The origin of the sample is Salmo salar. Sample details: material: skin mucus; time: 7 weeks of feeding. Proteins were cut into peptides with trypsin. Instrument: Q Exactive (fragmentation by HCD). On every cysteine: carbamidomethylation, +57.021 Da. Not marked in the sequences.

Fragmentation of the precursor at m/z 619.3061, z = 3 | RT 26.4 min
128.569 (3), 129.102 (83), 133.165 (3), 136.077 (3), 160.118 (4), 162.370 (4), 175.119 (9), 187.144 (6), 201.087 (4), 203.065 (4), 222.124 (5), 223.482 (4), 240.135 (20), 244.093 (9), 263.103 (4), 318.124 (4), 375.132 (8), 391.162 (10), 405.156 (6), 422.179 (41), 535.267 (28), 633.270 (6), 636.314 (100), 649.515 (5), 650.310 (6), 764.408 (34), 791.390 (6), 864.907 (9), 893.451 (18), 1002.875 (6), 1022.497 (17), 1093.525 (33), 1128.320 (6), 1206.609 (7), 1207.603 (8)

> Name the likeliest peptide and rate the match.
- KFDQMLAEEKTISCR: 0.99

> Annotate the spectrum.
175.119: y1
201.087: AE internal
244.093: DQ internal
263.103: FD internal
318.124: y2-NH3
375.132: DQM internal
391.162: FDQ internal
405.156: y3-NH3
422.179: y3
535.267: y4
633.270: b5-NH3
636.314: y5
764.408: y6
893.451: y7
1022.497: y8
1093.525: y9
1206.609: y10
1207.603: y10 isotope

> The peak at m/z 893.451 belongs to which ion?
m/z 893.451, ion y7, the last 7 residues (EKTISCR), charge 1+.

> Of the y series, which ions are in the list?
y1, y3, y4, y5, y6, y7, y8, y9 and y10.

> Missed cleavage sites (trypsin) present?
Number missed: 2, directly after K1 and K10.

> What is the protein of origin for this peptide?
Myosin-9 (LOC100380669, A0A1S3S3W2), residues 1449 to 1463; the same sequence is also encoded elsewhere (other genes: 2).